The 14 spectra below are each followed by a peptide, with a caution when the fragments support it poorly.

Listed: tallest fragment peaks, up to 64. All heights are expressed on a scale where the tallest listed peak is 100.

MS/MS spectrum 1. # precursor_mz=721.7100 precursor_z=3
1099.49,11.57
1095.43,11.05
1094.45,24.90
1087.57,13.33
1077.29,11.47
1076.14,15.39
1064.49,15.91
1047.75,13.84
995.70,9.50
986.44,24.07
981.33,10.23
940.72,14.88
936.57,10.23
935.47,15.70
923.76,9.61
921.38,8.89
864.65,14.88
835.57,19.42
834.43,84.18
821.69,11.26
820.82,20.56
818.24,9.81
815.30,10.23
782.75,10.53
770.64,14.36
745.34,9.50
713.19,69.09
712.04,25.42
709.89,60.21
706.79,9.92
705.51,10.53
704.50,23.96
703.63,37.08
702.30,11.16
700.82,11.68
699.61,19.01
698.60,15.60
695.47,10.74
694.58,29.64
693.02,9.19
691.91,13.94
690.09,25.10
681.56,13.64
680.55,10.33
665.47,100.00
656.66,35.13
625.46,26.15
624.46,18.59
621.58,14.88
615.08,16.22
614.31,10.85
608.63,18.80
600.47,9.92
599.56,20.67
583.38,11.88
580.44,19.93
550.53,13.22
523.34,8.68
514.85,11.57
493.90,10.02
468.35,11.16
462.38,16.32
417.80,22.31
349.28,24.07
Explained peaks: 523.34 = y(4), 624.46 = y(5) +T, 834.43 = y(7) +PI, 935.47 = y(8) +T, 1064.49 = y(9) +E, 923.76 = y(17)++, 614.31 = b(6), 986.44 = b(10), 493.90 = b(10)++, 1099.49 = b(11) +I, 550.53 = b(11)++, 615.08 = b(12)++ +E, 665.47 = b(13)++ +T, 770.64 = b(15)++ +PI, 820.82 = b(16)++ +T, 864.65 = b(17)++ +S, 921.38 = b(18)++ +N, 656.66 = b(13)-H2O++ or b(13)-NH3++, 835.57 = y(7) isotope, 936.57 = y(8) isotope
Best candidate: GLM(ox)AKPDGSIIETPITSNFR (confidence 0.99)
Precursor error: +1.9 ppm

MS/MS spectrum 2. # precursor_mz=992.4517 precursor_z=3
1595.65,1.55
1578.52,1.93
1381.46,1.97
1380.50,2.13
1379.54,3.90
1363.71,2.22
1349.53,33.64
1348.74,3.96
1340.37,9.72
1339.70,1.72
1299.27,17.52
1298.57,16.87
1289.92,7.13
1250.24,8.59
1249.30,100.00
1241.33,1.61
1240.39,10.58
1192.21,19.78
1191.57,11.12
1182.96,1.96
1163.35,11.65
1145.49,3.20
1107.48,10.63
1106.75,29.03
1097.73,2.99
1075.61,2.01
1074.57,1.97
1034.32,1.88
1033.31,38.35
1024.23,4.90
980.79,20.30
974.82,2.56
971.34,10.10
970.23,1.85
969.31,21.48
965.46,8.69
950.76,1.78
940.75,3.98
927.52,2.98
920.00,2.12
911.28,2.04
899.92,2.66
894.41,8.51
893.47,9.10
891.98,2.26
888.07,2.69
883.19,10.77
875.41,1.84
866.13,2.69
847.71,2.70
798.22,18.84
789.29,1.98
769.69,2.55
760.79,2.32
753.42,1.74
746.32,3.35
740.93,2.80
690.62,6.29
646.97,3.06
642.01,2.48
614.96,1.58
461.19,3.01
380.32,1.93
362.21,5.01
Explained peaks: 927.52 = y(9), 1145.49 = y(11) +AF, 642.01 = y(12)++ +H, 1379.54 = y(13) +P, 740.93 = y(14)++ +T, 847.71 = y(17)++ +VGG, 883.19 = y(18)++ +A, 940.75 = y(19)++ +D, 969.31 = y(20)++ +G, 1033.31 = y(22)++ +GA, 1106.75 = y(23)++ +F, 1163.35 = y(24)++ +L, 1191.57 = y(25)++ +G, 1348.74 = y(28)++ +TVN, 1595.65 = b(17), 1097.73 = y(23)-H2O++, 362.21 = b(3)-H2O, 461.19 = b(4)-H2O, 746.32 = b(7)-NH3, 798.22 = y(16)++ or b(17)++, 893.47 = b(8)-NH3 or y(28)-H2O+++, 1298.57 = y(27)++ or b(27)-H2O++
Best candidate: M(ox)MTVNGLFGAGDAVGGTPHAFSSGSFTEGR isolated at M+1 (confidence 0.90)

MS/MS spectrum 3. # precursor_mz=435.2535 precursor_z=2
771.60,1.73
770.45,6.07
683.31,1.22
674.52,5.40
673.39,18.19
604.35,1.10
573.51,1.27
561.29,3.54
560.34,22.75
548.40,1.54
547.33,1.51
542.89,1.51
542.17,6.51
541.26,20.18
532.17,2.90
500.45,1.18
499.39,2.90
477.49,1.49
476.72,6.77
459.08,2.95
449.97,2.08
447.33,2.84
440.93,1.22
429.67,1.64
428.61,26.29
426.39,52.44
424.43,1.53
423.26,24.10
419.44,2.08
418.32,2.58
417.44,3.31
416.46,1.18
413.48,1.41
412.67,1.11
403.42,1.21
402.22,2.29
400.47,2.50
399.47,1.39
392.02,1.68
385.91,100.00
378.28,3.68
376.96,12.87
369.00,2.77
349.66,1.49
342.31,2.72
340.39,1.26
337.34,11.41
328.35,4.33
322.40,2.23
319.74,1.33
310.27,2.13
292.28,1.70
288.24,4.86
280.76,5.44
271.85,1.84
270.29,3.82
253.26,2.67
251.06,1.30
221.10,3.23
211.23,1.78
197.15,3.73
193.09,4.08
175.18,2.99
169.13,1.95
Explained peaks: 175.18 = y(1) +R, 423.26 = y(3) +TF, 560.34 = y(4) +H, 280.76 = y(4)++, 673.39 = y(5) +L, 337.34 = y(5)++, 770.45 = y(6) +P, 385.91 = y(6)++, 197.15 = b(2) +VP, 310.27 = b(3) +L, 447.33 = b(4) +H, 376.96 = y(6)-H2O++, 426.39 = precursor-H2O++, 424.43 = y(3) isotope, 561.29 = y(4) isotope, 674.52 = y(5) isotope, 771.60 = y(6) isotope
Best candidate: VPLHTFR (confidence 0.99)
Precursor error: +0.6 ppm

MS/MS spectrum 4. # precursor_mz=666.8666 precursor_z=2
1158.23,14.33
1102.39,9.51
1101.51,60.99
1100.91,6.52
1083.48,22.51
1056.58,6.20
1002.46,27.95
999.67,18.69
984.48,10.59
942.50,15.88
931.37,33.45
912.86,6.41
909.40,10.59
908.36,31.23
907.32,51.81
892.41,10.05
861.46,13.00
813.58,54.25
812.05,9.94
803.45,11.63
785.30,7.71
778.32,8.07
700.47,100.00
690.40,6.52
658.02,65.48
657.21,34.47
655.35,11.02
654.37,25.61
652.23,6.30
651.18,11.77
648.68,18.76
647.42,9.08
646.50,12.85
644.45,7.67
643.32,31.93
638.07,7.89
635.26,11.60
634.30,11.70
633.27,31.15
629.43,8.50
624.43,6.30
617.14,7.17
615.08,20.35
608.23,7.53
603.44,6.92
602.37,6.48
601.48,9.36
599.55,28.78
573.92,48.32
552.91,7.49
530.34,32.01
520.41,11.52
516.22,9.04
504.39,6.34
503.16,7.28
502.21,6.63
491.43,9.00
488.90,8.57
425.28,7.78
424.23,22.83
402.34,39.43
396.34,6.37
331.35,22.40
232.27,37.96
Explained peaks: 232.27 = y(2) +GR, 331.35 = y(3) +V, 402.34 = y(4) +A, 530.34 = y(5) +Q, 643.32 = y(6) +L, 700.47 = y(7) +G, 813.58 = y(8) +I, 942.50 = y(9) +E, 999.67 = y(10) +G, 573.92 = y(11)++ +F, 520.41 = b(5), 633.27 = b(6) +I, 690.40 = b(7) +G, 803.45 = b(8) +L, 931.37 = b(9) +Q, 1002.46 = b(10) +A, 1101.51 = b(11) +V, 491.43 = y(10)-H2O++, 502.21 = b(5)-H2O, 785.30 = b(8)-H2O, 984.48 = b(10)-H2O, 1083.48 = b(11)-H2O, 658.02 = precursor-H2O++, 634.30 = b(6) isotope, 644.45 = y(6) isotope, 1102.39 = b(11) isotope
Best candidate: VSFGEIGLQAVGR (confidence 0.99)
Precursor error: -0.8 ppm

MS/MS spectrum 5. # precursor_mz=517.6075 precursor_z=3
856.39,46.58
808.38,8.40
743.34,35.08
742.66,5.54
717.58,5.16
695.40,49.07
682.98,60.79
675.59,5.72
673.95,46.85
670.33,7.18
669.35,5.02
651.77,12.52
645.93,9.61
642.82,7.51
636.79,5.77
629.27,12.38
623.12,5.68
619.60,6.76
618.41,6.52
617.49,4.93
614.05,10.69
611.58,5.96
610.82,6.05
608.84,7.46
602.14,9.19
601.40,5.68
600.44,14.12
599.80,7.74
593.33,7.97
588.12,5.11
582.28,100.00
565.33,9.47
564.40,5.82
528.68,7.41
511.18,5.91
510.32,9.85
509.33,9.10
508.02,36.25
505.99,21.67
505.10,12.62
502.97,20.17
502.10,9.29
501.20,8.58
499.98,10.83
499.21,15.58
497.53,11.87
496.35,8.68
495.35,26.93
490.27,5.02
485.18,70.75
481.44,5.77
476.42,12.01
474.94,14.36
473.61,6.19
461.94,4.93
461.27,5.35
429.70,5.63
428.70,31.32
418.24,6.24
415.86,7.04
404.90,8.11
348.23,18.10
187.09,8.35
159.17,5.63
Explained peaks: 348.23 = y(3) +SNK, 495.35 = y(4) +F, 582.28 = y(5) +S, 695.40 = y(6) +L, 808.38 = y(7) +I, 404.90 = y(7)++, 461.94 = y(8)++ +N, 618.41 = y(11)++ +EAL, 682.98 = y(12)++ +E, 187.09 = b(2) +SV, 629.27 = b(6), 743.34 = b(7) +N, 856.39 = b(8) +I, 428.70 = b(8)++, 485.18 = b(9)++ +L, 645.93 = b(12)++ +SFS, 565.33 = y(5)-NH3, 509.33 = y(9)-H2O++, 673.95 = y(12)-H2O++, 476.42 = b(9)-H2O++, 593.33 = b(11)-H2O++, 636.79 = b(12)-H2O++, 159.17 = a(2), 496.35 = y(4) isotope
Best candidate: SVEEALNILSFSNK (confidence 0.99)
Precursor error: +1.2 ppm

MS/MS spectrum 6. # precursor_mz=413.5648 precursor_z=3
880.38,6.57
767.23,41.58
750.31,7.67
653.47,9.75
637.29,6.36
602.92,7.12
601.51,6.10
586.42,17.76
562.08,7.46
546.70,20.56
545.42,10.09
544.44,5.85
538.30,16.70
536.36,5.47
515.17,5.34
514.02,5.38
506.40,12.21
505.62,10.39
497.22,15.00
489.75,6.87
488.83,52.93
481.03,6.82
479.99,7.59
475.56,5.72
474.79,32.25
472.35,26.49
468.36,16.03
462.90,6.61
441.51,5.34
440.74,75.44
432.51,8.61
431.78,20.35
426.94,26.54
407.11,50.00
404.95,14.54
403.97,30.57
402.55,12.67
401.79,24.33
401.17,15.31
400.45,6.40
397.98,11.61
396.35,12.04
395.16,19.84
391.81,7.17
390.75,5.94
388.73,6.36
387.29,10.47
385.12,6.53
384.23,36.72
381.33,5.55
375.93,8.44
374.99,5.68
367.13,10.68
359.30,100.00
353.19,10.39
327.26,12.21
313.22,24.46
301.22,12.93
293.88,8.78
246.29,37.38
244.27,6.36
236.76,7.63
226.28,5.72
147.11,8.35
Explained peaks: 147.11 = y(1) +K, 246.29 = y(2) +V, 359.30 = y(3) +I, 472.35 = y(4) +I, 236.76 = y(4)++, 586.42 = y(5) +N, 293.88 = y(5)++, 367.13 = y(6)++ +F, 244.27 = b(2) +DK, 506.40 = b(4) +FD, 327.26 = b(5)++ +F, 767.23 = b(6) +N, 384.23 = b(6)++, 880.38 = b(7) +I, 440.74 = b(7)++, 497.22 = b(8)++ +I, 546.70 = b(9)++ +V, 750.31 = b(6)-NH3, 431.78 = b(7)-H2O++
Best candidate: DKFDFNIIVK (confidence 0.99)
Precursor error: +1.5 ppm

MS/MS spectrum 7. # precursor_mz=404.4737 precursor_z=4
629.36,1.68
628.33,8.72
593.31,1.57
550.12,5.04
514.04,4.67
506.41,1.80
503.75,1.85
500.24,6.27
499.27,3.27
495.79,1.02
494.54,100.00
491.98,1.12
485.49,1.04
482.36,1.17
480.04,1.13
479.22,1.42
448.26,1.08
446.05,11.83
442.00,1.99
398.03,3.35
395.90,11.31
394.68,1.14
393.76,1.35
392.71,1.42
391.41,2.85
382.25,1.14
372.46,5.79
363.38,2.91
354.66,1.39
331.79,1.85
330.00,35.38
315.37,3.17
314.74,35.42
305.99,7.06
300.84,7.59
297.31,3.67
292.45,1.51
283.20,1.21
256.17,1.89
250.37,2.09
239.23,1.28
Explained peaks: 372.46 = y(6)++, 446.05 = y(7)++ +F, 330.00 = y(8)+++ +P, 499.27 = b(4), 250.37 = b(4)++, 314.74 = b(5)++ or y(5)++, 494.54 = y(8)++ or b(8)++, 628.33 = y(5) or b(5)
Best candidate: VRENEPFDIALRR (confidence 0.99)
Precursor error: +1.2 ppm

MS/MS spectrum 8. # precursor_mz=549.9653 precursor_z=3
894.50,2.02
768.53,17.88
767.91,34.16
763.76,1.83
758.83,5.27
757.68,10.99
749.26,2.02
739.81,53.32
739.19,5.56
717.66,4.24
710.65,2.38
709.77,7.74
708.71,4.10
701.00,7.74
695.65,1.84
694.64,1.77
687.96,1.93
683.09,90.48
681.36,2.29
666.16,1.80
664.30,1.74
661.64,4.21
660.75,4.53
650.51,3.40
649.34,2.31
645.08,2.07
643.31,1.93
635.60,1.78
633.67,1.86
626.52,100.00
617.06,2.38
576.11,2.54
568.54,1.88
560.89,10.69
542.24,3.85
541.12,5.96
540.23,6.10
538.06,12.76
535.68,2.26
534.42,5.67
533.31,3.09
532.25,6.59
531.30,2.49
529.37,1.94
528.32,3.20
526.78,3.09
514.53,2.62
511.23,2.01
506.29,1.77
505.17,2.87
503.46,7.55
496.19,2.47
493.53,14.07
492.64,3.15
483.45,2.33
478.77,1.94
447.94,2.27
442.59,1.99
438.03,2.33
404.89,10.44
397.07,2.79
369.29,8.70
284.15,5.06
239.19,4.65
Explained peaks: 532.25 = y(4), 503.46 = y(8)++, 560.89 = y(9)++ +D, 626.52 = y(10)++ +M, 683.09 = y(11)++ +L, 739.81 = y(12)++ +L, 493.53 = y(12)+++, 767.91 = y(13)++ +G, 284.15 = b(3) +LGL, 528.32 = b(5) +LM, 369.29 = a(4), 533.31 = y(4) isotope
Best candidate: LGLLMDMTLKDIER (confidence 0.99)
Precursor error: +0.3 ppm

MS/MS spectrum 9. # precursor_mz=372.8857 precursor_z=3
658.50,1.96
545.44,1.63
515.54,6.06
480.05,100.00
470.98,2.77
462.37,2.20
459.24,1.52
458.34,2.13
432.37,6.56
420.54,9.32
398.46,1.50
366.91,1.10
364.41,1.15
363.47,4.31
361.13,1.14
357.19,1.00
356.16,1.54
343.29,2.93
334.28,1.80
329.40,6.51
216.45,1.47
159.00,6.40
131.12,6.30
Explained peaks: 432.37 = y(3) +WVK, 545.44 = y(4) +L, 658.50 = y(5) +I, 343.29 = b(6)++, 159.00 = Imm-W
Best candidate: EKNSILWVK (confidence 0.90)
Precursor error: +1.2 ppm

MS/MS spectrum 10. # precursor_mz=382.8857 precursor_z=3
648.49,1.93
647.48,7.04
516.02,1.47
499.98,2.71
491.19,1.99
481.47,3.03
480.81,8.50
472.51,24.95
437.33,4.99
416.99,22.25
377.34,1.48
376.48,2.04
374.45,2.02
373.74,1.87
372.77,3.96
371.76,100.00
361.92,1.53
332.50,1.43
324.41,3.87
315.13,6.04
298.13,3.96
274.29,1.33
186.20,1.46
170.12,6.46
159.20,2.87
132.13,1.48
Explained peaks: none made
Best candidate: unassigned

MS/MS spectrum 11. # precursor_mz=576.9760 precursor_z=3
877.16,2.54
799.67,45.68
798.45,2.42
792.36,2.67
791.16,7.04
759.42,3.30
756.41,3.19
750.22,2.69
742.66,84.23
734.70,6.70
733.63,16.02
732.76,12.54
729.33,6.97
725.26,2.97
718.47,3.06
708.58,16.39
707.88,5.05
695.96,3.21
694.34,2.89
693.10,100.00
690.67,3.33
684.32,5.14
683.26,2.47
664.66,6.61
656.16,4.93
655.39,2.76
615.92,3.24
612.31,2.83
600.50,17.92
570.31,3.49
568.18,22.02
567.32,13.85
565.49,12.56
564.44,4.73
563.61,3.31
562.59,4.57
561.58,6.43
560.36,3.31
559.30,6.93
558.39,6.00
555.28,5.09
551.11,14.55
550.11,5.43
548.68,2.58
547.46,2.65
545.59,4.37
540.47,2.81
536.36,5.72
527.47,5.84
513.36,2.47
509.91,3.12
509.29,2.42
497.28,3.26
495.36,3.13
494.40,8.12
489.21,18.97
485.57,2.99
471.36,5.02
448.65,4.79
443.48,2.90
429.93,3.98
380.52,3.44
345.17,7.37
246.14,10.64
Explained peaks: 509.29 = y(5), 759.42 = y(7) +HL, 494.40 = y(9)++ +EV, 551.11 = y(10)++ +L, 600.50 = y(11)++ +V, 693.10 = y(13)++ +GQ, 742.66 = y(14)++ +V, 799.67 = y(15)++ +N, 246.14 = b(2) +MN, 345.17 = b(3) +V, 733.63 = y(14)-H2O++
Best candidate: MNVGQVLEVHLGYAAK (confidence 0.99)
Precursor error: +1.9 ppm

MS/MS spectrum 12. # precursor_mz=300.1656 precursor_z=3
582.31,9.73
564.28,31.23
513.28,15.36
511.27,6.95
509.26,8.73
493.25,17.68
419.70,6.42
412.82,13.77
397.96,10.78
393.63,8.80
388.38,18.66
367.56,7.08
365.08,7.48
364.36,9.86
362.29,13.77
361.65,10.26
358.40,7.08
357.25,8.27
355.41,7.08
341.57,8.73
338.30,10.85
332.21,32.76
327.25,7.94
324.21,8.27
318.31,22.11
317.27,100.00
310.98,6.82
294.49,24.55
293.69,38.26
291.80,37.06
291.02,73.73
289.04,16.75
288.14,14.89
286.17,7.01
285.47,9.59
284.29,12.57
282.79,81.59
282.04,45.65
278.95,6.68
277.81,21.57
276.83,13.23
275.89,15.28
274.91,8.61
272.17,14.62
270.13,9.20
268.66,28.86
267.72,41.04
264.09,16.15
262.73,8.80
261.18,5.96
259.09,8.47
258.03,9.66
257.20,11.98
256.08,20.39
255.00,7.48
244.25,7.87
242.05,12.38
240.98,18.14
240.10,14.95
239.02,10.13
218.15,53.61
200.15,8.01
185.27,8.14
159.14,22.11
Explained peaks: 511.27 = y(5), 388.38 = b(4), 327.25 = b(7)++ +PPA, 317.27 = y(3) or b(3), 582.31 = b(6) or y(6)
Best candidate: MQGAPPAVK (confidence 0.65)

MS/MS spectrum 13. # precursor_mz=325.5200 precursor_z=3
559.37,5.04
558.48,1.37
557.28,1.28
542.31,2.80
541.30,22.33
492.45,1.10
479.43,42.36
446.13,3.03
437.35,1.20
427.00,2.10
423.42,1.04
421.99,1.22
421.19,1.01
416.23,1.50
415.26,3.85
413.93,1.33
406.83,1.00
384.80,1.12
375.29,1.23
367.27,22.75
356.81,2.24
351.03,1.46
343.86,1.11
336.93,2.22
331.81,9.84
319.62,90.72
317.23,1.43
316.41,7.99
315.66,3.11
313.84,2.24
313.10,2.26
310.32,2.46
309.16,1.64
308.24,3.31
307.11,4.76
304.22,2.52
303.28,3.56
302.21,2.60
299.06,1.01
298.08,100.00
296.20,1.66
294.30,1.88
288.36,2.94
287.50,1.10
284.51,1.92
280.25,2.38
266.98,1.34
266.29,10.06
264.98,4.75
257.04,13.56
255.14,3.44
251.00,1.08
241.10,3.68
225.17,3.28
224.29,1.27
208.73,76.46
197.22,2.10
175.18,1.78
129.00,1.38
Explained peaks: 303.28 = y(2) +KR, 208.73 = y(3)++ +I, 266.29 = y(4)++ +D, 331.81 = y(5)++ +M, 367.27 = y(6)++ +A, 313.10 = b(3) +QIA, 559.37 = b(5) +MD, 257.04 = y(4)-H2O++, 541.30 = b(5)-H2O, 319.62 = precursor-H2O+++, 542.31 = b(5)-H2O isotope
Best candidate: QIAMDIKR (confidence 0.98)
Precursor error: +0.3 ppm

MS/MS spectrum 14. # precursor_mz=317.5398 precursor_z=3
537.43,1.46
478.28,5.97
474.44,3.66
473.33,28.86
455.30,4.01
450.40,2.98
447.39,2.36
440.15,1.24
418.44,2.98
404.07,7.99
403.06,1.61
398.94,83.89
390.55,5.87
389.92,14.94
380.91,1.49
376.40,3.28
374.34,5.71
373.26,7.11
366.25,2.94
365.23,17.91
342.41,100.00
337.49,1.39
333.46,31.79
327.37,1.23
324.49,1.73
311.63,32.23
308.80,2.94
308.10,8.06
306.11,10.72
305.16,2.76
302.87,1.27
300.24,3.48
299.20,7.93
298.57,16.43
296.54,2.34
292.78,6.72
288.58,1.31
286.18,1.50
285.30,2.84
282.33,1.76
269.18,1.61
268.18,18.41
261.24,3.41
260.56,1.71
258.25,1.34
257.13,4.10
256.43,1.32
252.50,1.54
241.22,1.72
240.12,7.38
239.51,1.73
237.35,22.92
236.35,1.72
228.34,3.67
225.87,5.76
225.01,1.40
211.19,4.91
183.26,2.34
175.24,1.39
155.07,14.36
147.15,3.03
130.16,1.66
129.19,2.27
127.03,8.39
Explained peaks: 147.15 = y(1) +K, 473.33 = y(4) +PTK, 237.35 = y(4)++, 342.41 = y(6)++ +PL, 398.94 = y(7)++ +I, 447.39 = y(8)++ +P, 298.57 = y(8)+++, 155.07 = b(2) +GP, 268.18 = b(3) +I, 365.23 = b(4) +P, 478.28 = b(5) +L, 333.46 = y(6)-H2O++, 389.92 = y(7)-H2O++, 127.03 = a(2), 311.63 = precursor-H2O+++, 366.25 = b(4) isotope, 474.44 = y(4) isotope
Best candidate: GPIPLPTKK (confidence 0.99)
Precursor error: +1.6 ppm

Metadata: Digestion protease: trypsin. MS2 resolution: low (0.5 m/z tolerance).